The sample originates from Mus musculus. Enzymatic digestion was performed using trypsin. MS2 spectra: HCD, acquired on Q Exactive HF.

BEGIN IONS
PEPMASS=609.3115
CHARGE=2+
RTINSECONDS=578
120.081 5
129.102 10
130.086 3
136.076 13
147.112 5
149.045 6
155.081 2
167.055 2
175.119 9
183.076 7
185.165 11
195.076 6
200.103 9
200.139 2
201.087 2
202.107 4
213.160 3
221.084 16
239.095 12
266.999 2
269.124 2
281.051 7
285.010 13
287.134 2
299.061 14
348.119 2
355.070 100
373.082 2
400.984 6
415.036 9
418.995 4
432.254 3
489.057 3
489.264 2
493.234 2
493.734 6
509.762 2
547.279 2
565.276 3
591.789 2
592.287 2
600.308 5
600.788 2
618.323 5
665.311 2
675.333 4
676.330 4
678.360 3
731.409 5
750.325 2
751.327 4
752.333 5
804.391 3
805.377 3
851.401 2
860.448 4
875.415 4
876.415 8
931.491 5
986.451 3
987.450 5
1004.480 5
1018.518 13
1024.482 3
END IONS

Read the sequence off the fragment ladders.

The precursor's neutral mass is 1216.608 Da, given m/z 609.3115 and charge 2+.

From the C-terminus, the y series, with water plus one proton (19.018) as its origin:
y1 147.112: +128.094 = K
y3 432.254: +285.142 = a gap that could be E + R, or V + W
y4 547.279: +115.025 = D
y5 618.323: +71.044 = A
y6 731.409: +113.086 = L/I
y7 860.448: +129.039 = E
y8 931.491: +71.043 = A
y9 1018.518: +87.027 = S
From the final y ion to the whole peptide (MH+): 199.10 = a gap that could be A + Q

From a start of one proton (1.007), the b ions read from the N-terminal end:
b2 200.103: +199.096 = a gap that could be A + Q
b3 287.134: +87.031 = S
b 600.308: +313.174 = a stretch of undetermined residues

What the steps support is {199.096}SAELAD{285.142}K; they leave the rest open. L is written for L/I.

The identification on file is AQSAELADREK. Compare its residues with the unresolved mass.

199.096: AQ, 199.096 by calculation
285.142: RE, 285.144 by calculation
The whole peptide comes to 1216.605 Da, against 1216.608 measured.

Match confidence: 99%
Marked peaks:
  129.102 y1-H2O
  130.086 y1-NH3
  147.112 y1
  183.076 b2-NH3
  200.103 b2
  269.124 b3-H2O
  287.134 b3
  432.254 y3
  509.762 y9++
  547.279 y4
  565.276 y10-NH3++
  600.308 b6
  600.788 precursor-NH3++
  618.323 y5
  731.409 y6
  860.448 y7
  931.491 y8
  1018.518 y9